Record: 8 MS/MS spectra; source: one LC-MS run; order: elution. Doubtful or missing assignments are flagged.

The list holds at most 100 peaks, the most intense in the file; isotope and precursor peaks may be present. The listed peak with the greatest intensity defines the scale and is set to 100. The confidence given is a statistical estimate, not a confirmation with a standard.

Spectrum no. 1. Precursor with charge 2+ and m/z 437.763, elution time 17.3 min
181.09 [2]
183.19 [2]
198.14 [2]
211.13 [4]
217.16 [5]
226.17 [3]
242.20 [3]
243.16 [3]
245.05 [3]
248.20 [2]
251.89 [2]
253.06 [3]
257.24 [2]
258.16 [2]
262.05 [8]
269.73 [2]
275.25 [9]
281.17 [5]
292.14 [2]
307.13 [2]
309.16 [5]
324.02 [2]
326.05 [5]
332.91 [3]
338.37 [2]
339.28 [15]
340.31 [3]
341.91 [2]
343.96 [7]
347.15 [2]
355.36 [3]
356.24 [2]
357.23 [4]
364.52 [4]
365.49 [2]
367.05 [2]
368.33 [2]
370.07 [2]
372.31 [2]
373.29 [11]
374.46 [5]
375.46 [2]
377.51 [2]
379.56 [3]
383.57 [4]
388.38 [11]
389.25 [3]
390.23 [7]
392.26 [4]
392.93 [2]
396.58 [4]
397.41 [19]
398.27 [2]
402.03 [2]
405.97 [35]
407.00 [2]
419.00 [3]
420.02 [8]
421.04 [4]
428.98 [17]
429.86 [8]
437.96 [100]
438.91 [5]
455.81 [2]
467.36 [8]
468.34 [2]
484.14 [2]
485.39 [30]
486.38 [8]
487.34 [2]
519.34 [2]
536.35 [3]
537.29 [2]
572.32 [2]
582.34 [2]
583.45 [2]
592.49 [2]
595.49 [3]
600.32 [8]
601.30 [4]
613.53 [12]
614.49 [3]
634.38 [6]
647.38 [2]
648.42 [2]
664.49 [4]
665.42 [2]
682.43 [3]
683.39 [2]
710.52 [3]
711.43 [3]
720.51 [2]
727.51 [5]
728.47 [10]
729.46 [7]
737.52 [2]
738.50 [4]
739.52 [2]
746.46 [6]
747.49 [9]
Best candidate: M[Oxidation]NKPLKK (90%)
Matched intensity: 28%
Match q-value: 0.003
Labelled peaks:
275.25 y2
388.38 y3
485.39 y4
613.53 y5
727.51 y6
262.05 b2
390.23 b3
600.32 b5
728.47 b6
257.24 y2-H2O
245.05 b2-NH3
372.31 b3-H2O
373.29 b3-NH3
582.34 b5-H2O
711.43 b6-NH3
428.98 parent-H2O++
389.25 y3 13C
486.38 y4 13C
601.30 b5 13C
614.49 y5 13C

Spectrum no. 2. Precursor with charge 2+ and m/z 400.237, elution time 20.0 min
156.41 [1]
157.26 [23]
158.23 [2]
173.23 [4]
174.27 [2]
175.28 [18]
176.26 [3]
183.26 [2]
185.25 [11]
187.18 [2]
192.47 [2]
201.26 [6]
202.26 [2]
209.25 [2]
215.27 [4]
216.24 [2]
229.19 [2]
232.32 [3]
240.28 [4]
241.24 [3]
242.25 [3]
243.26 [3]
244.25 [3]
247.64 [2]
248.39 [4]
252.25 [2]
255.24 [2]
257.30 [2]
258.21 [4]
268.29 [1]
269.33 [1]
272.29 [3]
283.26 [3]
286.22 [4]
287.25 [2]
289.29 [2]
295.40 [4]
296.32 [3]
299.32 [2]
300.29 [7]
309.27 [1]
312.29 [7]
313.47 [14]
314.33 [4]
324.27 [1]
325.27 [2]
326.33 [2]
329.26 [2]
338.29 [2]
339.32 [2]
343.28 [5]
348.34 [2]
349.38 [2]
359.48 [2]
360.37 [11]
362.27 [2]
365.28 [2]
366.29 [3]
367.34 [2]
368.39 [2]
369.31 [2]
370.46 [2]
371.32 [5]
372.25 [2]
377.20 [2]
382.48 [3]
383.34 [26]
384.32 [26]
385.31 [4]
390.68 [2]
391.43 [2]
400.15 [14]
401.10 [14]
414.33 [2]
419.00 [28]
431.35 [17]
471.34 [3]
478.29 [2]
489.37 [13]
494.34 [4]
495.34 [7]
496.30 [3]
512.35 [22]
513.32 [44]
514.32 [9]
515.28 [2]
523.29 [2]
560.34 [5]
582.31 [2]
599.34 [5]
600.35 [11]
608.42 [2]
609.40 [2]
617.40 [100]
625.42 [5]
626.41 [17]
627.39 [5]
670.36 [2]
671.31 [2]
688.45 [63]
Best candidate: unknown

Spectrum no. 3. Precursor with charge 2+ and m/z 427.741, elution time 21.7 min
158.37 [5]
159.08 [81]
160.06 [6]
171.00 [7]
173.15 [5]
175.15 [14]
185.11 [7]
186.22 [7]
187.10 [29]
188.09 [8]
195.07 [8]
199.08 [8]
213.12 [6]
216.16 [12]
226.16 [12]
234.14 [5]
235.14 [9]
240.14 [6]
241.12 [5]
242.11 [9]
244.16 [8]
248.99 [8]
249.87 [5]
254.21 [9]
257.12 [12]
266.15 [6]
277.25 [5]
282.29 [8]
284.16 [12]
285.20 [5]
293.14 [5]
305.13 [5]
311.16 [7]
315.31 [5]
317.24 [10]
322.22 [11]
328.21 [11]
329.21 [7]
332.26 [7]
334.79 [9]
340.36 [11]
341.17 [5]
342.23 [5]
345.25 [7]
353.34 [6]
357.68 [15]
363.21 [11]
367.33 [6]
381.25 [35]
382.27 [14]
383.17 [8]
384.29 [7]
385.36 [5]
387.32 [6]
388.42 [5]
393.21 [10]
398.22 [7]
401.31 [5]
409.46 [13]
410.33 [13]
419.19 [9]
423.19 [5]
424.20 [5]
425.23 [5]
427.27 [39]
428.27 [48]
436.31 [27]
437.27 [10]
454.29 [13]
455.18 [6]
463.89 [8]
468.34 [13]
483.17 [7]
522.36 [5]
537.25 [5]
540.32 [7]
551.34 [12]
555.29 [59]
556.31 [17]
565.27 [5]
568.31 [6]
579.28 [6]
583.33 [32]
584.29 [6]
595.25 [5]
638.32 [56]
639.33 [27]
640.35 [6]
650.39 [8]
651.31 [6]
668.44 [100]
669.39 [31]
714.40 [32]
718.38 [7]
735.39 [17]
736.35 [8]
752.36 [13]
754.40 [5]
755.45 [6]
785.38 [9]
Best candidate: VSGLPPER (85%) / something else (15%)
Matched intensity: 30%
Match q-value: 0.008
Labelled peaks:
175.15 y1
401.31 y3
668.44 y6
334.79 y6++
755.45 y7
187.10 b2
244.16 b3
454.29 b5
551.34 b6
650.39 y6-H2O
226.16 b3-H2O
436.31 b5-H2O
159.08 a2
216.16 a3
437.27 b5-H2O 13C
455.18 b5 13C
669.39 y6 13C

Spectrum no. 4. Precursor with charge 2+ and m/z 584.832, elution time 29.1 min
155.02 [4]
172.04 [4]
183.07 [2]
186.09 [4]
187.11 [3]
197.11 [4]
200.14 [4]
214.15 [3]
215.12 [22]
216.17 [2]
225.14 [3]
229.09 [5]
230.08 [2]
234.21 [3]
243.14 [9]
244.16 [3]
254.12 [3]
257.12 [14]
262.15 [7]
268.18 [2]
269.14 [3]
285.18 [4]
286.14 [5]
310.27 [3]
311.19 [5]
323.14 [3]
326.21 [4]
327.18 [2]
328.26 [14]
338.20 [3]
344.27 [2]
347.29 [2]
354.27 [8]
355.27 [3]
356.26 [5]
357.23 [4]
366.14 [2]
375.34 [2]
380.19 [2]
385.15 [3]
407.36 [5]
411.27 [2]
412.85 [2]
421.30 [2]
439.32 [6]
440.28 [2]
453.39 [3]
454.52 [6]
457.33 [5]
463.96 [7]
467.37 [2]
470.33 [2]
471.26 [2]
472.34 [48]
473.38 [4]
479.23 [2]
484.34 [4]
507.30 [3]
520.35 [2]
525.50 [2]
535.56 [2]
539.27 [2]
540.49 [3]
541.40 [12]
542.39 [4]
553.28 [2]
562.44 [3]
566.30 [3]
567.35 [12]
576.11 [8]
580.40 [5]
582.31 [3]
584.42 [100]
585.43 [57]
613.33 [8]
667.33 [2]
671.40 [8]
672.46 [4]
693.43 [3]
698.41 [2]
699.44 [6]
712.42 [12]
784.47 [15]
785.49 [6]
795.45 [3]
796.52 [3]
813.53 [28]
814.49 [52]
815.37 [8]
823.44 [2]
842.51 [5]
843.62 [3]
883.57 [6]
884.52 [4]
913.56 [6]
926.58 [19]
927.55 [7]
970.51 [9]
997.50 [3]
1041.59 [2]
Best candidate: EILTVEHLSK (99%)
Matched intensity: 24%
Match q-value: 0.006
Labelled peaks:
234.21 y2
347.29 y3
484.34 y4
613.33 y5
712.42 y6
813.53 y7
407.36 y7++
926.58 y8
463.96 y8++
243.14 b2
356.26 b3
457.33 b4
467.37 y4-NH3
795.45 y7-H2O
225.14 b2-H2O
338.20 b3-H2O
439.32 b4-H2O
667.33 b6-H2O
215.12 a2
328.26 a3
576.11 parent-H2O++
440.28 b4-H2O 13C
927.55 y8 13C

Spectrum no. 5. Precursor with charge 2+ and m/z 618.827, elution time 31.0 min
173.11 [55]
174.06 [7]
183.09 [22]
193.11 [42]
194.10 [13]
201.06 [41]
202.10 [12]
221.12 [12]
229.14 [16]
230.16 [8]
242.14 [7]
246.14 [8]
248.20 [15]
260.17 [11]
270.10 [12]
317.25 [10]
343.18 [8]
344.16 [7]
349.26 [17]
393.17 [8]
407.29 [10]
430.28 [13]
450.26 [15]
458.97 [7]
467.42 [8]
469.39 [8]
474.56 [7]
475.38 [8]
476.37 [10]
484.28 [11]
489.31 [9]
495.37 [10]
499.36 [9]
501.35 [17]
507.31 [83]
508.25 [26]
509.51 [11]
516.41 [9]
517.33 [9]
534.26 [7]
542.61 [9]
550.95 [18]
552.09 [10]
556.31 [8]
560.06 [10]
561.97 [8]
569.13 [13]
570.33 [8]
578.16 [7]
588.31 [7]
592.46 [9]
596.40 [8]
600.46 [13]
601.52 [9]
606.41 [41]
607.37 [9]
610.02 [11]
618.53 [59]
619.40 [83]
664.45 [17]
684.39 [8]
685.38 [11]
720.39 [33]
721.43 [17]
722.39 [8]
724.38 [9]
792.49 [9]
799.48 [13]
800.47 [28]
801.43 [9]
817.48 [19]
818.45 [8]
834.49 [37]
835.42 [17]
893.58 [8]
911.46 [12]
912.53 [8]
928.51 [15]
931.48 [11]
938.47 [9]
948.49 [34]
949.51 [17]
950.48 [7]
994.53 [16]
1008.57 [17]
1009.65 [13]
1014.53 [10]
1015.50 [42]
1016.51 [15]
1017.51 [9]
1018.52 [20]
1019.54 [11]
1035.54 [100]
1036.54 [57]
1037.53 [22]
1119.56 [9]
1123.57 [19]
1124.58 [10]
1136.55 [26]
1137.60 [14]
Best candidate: LDDTQYALAVK (90%)
Matched intensity: 13%
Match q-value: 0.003
Labelled peaks:
246.14 y2
317.25 y3
430.28 y4
501.35 y5
664.45 y6
792.49 y7
893.58 y8
1008.57 y9
1123.57 y10
229.14 b2
556.31 b5-NH3
201.06 a2
610.02 parent-H2O++
1009.65 y9 13C
1124.58 y10 13C

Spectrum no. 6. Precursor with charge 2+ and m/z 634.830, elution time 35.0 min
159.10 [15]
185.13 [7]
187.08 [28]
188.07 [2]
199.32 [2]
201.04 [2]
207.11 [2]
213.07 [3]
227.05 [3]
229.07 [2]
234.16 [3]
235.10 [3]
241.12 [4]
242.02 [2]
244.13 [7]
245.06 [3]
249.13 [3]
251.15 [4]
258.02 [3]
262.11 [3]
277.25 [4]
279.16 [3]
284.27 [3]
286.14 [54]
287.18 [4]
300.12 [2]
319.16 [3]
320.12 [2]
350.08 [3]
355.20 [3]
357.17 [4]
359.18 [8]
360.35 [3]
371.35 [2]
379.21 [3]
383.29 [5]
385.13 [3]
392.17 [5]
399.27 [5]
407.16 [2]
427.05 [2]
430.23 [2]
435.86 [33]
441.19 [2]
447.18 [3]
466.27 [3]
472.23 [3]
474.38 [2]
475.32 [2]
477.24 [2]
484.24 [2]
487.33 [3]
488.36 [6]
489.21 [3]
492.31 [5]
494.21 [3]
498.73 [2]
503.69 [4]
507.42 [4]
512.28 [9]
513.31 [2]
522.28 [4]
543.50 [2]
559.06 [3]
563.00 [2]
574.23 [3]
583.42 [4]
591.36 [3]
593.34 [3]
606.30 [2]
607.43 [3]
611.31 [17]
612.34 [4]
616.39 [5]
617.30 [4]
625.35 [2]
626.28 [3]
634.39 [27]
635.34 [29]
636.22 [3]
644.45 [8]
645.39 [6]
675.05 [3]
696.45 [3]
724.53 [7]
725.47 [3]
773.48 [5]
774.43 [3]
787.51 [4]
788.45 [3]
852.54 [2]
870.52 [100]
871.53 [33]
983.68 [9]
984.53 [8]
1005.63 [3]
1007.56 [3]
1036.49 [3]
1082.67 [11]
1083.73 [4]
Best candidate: no peptide assigned

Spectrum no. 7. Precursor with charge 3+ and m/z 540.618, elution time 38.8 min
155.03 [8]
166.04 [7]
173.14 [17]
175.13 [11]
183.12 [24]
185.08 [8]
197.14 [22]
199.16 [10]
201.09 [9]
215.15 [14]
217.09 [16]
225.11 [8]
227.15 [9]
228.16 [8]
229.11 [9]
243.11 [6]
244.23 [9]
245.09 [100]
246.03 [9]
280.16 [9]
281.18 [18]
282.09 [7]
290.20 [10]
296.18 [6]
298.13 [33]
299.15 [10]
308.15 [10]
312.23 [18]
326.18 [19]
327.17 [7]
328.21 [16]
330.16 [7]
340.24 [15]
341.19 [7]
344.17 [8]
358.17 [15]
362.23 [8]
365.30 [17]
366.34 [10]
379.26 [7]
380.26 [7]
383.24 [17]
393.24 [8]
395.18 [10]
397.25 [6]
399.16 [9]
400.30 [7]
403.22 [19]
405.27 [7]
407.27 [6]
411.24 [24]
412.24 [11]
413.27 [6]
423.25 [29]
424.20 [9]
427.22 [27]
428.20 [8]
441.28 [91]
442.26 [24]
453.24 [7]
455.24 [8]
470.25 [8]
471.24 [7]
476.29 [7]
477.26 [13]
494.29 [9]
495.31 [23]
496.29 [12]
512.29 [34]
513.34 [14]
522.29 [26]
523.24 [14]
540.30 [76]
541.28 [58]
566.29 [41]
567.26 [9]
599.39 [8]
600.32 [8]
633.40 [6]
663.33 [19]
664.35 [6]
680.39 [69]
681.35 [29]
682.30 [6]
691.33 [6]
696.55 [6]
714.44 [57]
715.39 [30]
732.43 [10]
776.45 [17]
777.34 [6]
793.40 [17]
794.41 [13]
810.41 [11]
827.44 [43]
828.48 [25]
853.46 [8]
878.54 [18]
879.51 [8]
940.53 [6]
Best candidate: KNNIEDILNYIDR (99%)
Matched intensity: 28%
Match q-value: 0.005
Labelled peaks:
175.13 y1
290.20 y2
403.22 y3
566.29 y4
680.39 y5
793.40 y6
397.25 y6++
243.11 b2
470.25 b4
599.39 b5
714.44 b6
358.17 b6++
827.44 b7
940.53 b8
663.33 y5-NH3
225.11 b2-H2O
453.24 b4-NH3
405.27 b7-H2O++
215.15 a2
567.26 y4 13C
664.35 y5-NH3 13C
681.35 y5 13C
715.39 b6 13C
828.48 b7 13C

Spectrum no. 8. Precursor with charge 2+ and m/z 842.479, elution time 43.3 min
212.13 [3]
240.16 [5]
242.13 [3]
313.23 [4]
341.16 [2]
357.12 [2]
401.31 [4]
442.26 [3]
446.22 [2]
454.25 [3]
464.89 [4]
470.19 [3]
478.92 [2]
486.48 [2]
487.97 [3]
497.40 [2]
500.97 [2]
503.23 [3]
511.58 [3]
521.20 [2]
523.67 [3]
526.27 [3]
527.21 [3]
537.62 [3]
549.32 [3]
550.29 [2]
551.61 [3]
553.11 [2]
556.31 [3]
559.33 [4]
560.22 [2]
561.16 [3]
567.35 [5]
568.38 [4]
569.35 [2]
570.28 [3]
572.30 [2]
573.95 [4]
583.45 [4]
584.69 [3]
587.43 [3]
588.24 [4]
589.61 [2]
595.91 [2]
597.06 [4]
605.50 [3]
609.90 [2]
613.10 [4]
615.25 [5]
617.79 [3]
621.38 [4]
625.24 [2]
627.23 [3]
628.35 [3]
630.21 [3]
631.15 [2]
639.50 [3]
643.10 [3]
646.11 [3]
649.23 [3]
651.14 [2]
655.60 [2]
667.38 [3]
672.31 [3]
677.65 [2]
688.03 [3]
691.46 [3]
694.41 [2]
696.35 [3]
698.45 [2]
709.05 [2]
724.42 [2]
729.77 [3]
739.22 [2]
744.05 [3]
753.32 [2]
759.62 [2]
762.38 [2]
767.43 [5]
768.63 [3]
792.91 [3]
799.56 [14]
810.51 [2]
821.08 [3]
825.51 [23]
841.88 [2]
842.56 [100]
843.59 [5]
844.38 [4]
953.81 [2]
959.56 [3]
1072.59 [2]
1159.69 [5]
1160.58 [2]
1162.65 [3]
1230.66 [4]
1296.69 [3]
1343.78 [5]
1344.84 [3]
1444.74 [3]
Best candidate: LAGVLASIDDGLLAIDK (90%)
Matched intensity: 11%
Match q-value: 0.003
Labelled peaks:
446.22 y4
559.33 y5
959.56 y9
1072.59 y10
1159.69 y11
1230.66 y12
1343.78 y13
242.13 b3
341.16 b4
454.25 b5
313.23 a4
497.40 a6
1160.58 y11 13C
1344.84 y13 13C

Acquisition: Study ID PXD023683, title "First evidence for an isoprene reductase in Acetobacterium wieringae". Recorded for this sample: organism: enrichment culture (Acetobacterium wieringae and Comamonas sp.); material: cells; medium: H2/bicarbonate minimal medium; treatment: isoprene; time: 10 days. The digestion used trypsin. Instrument: Orbitrap Fusion Lumos; fragmentation: HCD. Expect fragment mass errors of up to 0.5 m/z.